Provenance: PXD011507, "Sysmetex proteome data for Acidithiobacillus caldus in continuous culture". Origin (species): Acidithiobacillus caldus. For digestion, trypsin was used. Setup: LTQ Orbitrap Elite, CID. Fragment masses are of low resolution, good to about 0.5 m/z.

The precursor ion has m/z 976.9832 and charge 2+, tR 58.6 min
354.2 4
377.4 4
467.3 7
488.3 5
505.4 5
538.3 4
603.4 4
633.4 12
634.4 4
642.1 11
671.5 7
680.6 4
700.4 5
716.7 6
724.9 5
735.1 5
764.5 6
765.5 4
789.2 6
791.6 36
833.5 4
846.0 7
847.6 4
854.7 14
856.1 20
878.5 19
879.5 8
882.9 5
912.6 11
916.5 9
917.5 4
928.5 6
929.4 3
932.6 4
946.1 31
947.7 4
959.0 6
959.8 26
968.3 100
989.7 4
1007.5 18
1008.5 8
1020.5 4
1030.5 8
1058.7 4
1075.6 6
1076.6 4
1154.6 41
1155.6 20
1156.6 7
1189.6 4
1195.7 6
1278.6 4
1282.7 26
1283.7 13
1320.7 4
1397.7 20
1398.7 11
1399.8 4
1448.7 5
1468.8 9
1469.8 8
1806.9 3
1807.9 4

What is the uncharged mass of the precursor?
Neutral mass: 1951.952 Da; formula: (m/z − 1.00728) × 2.

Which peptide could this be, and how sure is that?
#1 EIELADKFENMGAQMVK (confidence 99%)

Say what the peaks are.
m/z 354.2: b3-H2O+
m/z 377.4: y3+
m/z 467.3: b4-H2O+
m/z 488.3: y4-NH3+
m/z 505.4: y4+
m/z 538.3: b5-H2O+
m/z 633.4: y6+
m/z 634.4: y6+ isotope
m/z 642.1: y11++
m/z 671.5: b6+
m/z 724.9: b13++
m/z 735.1: y13++
m/z 764.5: y7+
m/z 791.6: y14++
m/z 854.7: b15++
m/z 856.1: y15++
m/z 878.5: y8+
m/z 879.5: y8+ isotope
m/z 912.6: y16++
m/z 928.5: b8-H2O+
m/z 968.3: parent-H2O++
m/z 1007.5: y9+
m/z 1008.5: y9+ isotope
m/z 1075.6: b9+
m/z 1076.6: b9+ isotope
m/z 1154.6: y10+
m/z 1155.6: y10+ isotope
m/z 1189.6: b10+
m/z 1282.7: y11+
m/z 1283.7: y11+ isotope
m/z 1320.7: b11+
m/z 1397.7: y12+
m/z 1398.7: y12+ isotope
m/z 1448.7: b13+
m/z 1468.8: y13+
m/z 1469.8: y13+ isotope

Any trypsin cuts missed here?
Number missed: 1, directly after K7.

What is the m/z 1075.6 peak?
The peak at m/z 1075.6 comes from b9+, that is, the first 9 residues (EIELADKFE), charge 1+.

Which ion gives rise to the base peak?
The ion observed at m/z 968.3 is parent-H2O++. It represents the whole peptide after loss of water.